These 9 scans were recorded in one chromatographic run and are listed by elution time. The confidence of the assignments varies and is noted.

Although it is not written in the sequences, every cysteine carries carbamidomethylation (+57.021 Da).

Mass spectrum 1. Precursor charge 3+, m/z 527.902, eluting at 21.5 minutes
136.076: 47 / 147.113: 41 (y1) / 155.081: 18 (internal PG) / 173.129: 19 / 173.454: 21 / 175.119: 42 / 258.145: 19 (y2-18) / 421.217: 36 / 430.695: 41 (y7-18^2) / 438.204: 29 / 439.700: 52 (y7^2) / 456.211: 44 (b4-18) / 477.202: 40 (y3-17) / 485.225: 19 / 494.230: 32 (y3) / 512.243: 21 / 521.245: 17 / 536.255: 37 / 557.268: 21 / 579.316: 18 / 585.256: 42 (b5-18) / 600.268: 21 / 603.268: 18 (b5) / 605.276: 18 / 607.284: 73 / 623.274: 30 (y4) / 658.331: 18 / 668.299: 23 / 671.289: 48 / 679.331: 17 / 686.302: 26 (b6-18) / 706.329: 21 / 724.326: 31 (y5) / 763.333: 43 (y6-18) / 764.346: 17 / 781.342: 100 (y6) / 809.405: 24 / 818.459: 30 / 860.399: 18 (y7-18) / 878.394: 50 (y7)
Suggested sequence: ESKEETPGTEW[+31.9898]EK
Confidence in the match: strong

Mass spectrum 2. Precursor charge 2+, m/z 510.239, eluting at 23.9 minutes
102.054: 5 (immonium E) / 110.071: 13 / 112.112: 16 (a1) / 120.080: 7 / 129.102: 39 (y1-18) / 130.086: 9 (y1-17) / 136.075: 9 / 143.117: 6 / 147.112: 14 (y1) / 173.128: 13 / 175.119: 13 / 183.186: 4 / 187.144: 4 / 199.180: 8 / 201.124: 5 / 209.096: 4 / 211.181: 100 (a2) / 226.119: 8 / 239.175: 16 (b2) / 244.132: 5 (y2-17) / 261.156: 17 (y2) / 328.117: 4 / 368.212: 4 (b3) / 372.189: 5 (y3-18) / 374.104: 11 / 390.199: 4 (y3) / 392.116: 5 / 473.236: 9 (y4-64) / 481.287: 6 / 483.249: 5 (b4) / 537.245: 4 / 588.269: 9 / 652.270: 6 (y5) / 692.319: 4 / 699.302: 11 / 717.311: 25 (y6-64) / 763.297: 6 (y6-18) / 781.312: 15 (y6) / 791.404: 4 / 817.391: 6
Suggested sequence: [+26.0157]-LVEDM[+15.9949]ENK
Confidence in the match: strong

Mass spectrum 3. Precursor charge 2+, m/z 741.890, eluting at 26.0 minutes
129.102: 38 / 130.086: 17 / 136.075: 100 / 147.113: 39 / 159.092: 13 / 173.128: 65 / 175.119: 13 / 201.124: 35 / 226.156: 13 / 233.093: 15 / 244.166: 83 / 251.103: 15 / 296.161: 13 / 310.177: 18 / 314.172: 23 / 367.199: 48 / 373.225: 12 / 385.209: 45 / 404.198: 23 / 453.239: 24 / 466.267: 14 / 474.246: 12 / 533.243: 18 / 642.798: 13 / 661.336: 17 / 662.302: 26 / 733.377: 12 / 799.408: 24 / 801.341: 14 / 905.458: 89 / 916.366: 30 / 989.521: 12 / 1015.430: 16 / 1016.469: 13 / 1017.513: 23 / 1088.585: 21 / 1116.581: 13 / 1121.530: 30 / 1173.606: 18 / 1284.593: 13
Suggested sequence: unknown

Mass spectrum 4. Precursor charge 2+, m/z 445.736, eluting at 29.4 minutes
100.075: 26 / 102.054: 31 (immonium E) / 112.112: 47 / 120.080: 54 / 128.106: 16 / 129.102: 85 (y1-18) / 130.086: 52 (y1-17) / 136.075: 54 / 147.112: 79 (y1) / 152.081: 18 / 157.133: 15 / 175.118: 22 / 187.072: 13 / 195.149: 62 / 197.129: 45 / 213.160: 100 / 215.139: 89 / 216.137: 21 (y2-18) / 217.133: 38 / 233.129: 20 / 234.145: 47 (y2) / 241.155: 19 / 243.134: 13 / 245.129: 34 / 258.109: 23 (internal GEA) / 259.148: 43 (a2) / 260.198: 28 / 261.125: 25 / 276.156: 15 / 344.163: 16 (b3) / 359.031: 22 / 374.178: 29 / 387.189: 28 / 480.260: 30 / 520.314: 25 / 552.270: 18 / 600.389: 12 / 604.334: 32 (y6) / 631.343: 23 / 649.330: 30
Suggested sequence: [+42.0106]-MLGEALSK
Confidence in the match: strong

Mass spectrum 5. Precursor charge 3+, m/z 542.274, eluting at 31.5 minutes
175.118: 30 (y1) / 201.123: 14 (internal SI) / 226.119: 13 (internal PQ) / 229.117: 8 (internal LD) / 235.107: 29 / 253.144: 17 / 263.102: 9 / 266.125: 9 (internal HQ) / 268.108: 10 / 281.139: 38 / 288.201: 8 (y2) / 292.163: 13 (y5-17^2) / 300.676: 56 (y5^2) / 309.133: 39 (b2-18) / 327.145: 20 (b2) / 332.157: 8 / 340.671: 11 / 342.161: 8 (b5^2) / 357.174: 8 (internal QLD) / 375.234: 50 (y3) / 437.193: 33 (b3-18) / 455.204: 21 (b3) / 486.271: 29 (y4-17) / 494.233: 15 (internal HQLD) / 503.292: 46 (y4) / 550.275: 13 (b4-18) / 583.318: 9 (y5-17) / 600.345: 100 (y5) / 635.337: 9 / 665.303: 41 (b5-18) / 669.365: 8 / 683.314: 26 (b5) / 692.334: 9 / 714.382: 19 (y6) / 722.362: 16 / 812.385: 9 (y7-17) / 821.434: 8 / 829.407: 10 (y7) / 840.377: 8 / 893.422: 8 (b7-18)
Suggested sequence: [+42.0106]-FHQLDIDNPQSIR
Confidence in the match: strong

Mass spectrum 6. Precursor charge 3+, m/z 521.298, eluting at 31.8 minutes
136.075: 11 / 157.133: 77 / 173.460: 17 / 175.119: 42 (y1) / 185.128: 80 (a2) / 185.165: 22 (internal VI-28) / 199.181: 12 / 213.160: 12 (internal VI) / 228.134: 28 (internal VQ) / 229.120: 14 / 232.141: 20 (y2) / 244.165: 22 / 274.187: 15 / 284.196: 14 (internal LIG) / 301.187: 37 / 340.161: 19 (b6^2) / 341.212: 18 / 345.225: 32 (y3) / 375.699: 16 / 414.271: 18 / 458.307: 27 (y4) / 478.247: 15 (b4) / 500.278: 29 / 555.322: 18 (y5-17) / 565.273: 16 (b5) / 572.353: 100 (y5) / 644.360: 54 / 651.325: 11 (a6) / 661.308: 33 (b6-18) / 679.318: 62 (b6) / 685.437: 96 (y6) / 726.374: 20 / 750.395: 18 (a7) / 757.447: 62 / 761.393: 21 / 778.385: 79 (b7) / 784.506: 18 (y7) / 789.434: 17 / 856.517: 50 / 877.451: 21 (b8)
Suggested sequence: [+42.0106]-AVQHSNVVINLIGR
Confidence in the match: strong

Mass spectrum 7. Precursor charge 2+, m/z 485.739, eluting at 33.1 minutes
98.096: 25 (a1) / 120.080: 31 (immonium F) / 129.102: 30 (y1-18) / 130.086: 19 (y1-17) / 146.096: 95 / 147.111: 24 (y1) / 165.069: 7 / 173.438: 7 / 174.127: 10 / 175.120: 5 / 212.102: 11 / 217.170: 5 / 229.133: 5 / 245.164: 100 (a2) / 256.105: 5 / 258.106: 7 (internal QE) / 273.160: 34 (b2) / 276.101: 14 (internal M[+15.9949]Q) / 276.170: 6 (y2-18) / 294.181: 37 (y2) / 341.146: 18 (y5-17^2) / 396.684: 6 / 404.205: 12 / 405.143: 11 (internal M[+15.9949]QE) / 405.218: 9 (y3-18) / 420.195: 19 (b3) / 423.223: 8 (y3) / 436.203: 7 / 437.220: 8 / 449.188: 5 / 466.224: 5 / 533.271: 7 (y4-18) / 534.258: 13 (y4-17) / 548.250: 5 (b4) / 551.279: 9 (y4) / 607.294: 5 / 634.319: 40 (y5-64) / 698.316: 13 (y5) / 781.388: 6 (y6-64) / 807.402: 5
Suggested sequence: [+26.0157]-VFM[+15.9949]QEFK
Confidence in the match: strong

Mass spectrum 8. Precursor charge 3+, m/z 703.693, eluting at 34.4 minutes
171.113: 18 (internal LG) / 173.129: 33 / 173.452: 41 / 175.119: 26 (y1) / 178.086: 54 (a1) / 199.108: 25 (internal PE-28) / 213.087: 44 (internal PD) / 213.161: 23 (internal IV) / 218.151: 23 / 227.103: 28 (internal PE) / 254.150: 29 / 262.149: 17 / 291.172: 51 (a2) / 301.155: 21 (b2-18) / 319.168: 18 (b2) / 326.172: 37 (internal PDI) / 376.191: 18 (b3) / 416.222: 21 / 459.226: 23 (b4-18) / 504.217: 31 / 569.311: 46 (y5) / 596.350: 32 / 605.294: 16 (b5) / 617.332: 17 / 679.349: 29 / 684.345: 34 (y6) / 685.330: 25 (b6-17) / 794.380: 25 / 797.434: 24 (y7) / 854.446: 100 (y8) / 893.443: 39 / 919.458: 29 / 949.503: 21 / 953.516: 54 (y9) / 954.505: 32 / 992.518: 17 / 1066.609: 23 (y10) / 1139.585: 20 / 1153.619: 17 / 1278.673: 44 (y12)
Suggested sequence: [+42.0106]-YLGTQPEPDIVGLDSGHIR
Confidence in the match: strong

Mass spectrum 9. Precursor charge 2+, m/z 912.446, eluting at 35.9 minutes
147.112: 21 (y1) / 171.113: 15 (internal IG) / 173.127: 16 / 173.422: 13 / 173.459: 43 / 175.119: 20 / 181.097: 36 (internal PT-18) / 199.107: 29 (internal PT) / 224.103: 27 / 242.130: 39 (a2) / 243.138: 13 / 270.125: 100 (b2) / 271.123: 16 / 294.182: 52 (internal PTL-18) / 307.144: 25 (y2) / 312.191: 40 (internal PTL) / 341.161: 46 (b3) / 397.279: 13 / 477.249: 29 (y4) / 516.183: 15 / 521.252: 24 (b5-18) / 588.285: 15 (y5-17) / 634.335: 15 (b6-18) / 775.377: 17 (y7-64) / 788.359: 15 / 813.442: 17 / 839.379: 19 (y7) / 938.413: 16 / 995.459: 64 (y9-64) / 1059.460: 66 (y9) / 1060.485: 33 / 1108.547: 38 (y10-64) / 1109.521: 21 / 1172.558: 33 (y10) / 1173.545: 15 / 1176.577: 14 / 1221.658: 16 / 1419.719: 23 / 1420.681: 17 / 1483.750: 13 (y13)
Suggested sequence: [+26.0157]-GWAPTLIGYSM[+15.9949]QGLCK
Confidence in the match: strong

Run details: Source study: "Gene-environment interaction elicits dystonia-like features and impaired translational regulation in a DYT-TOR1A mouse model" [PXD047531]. The sample was taken from Mus musculus. The study tests whether a peripheral nerve crush injury triggers dystonia-like movement in mice carrying the DYT-TOR1A knock-in mutation, compared with wild-type mice. Cortex, striatum and cerebellum from injured and naive animals were profiled by proteomics as part of a multi-omic analysis. Digestion of the proteins employed trypsin. The fragmentation method was HCD, and the measurements were made on Orbitrap Fusion.